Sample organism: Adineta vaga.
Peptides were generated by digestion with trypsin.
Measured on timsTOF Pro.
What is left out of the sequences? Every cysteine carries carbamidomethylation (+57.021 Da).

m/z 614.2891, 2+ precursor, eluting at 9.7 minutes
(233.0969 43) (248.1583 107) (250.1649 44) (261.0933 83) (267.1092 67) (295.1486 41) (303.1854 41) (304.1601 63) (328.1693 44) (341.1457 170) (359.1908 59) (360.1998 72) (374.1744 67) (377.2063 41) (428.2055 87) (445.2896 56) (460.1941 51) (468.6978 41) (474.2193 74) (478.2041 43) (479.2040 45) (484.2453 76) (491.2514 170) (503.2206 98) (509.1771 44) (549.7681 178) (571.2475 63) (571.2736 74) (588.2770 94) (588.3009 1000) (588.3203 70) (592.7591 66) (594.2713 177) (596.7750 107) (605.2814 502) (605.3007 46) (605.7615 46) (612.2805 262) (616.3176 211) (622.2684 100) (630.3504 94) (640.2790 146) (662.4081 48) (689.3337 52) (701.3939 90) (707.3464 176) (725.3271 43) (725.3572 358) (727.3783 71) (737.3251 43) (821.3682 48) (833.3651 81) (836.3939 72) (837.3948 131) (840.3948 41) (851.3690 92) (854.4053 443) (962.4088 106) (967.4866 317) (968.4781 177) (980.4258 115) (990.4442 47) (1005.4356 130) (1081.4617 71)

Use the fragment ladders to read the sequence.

The precursor is at m/z 614.2891, its charge is 2+, and its neutral mass is 1226.564 Da.

y series, read from the C-terminus, starting from water plus a proton (19.018):
y2 248.1583: +229.1405 = maybe K + T; order not shown
y3 377.2063: +129.0480 = E
y4 491.2514: +114.0451 = N
y5 588.3009: +97.0495 = P
y6 725.3572: +137.0563 = H
y7 854.4053: +129.0481 = E
y8 967.4866: +113.0813 = L/I
Step from the final y ion to the whole peptide (MH+): 260.08 = maybe E + M; order not shown

b series, reading in from the N-terminus, initial value a proton (1.007):
b2 261.0933: +260.0860 = maybe E + M; order not shown
b3 374.1744: +113.0811 = L/I
b4 503.2206: +129.0462 = E
b5 640.2790: +137.0584 = H
b6 737.3251: +97.0461 = P
b7 851.3690: +114.0439 = N
b8 980.4258: +129.0568 = E
b9 1081.4617: +101.0359 = T
Last b ion to MH+ minus water: 128.10 = K

Sequence with mass gaps: {260.0860}LEHPNETK. I and L are not distinguished.

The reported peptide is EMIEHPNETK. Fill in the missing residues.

Gap 260.0860 -> EM (260.083)
Its calculated mass is 1226.560 Da, and the precursor gives 1226.564.

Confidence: very strong, 99%
What each peak is:
a2	233.0969
y2	248.1583
b2	261.0933
internal EH	267.1092
internal PNE	341.1457
y3-H2O	359.1908
b3	374.1744
y3	377.2063
y4-NH3	474.2193
internal EHPN	478.2041
y8²⁺	484.2453
y4	491.2514
b4	503.2206
y9²⁺	549.7681
y5-NH3	571.2736
y5	588.3009
precursor-H2O²⁺	605.2814
a5	612.2805
b5-H2O	622.2684
b5	640.2790
y6-H2O	707.3464
y6	725.3572
b6	737.3251
b7-H2O	833.3651
y7-H2O	836.3939
b7	851.3690
y7	854.4053
b8-H2O	962.4088
y8	967.4866
b8	980.4258
b9	1081.4617